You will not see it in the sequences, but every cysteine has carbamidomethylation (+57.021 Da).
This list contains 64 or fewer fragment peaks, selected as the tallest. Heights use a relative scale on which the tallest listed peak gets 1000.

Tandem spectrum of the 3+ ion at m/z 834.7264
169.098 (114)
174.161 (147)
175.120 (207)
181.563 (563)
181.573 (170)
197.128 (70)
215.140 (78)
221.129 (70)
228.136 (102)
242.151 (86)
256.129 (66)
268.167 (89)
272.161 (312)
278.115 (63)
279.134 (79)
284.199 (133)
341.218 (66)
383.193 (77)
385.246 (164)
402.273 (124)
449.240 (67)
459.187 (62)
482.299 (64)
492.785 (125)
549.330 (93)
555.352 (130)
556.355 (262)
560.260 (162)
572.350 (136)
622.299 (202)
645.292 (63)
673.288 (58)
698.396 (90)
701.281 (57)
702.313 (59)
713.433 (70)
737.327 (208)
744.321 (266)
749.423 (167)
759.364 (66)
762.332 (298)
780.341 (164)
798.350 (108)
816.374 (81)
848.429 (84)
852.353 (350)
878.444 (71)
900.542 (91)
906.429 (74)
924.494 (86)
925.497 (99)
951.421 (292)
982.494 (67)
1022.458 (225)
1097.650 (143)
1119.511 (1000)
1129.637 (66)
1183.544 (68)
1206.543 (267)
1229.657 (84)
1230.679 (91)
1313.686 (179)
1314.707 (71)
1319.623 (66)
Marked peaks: 175.120 y1, 197.128 b2-H2O, 215.140 b2, 256.129 internal SPA, 268.167 internal PAV, 383.193 internal PAVD, 560.260 y10++, 622.299 y5, 737.327 y6, 759.364 b7, 852.353 y7, 878.444 a8, 906.429 b8, 951.421 y8, 1022.458 y9, 1119.511 y10, 1183.544 b10, 1206.543 y11, 1319.623 y12
Leading candidate: LTNNSTQFYNISPAVDDSMTQR, 0.99
Chemical formula: C105H164N30O39S
Monoisotopic mass: 2501.1493 Da
Precursor mass error: +3.2 ppm
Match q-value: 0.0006
Order not fixed by the main ion series: L1-T2, N3-Q7, Y9-N10, S18-Q21

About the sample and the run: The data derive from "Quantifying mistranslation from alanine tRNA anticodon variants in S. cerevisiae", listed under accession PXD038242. organism=Saccharomyces cerevisiae. Experimental condition: material: cells; medium: medium lacking leucine and uracil. Cleaved with trypsin. These are HCD spectra acquired on Orbitrap Eclipse.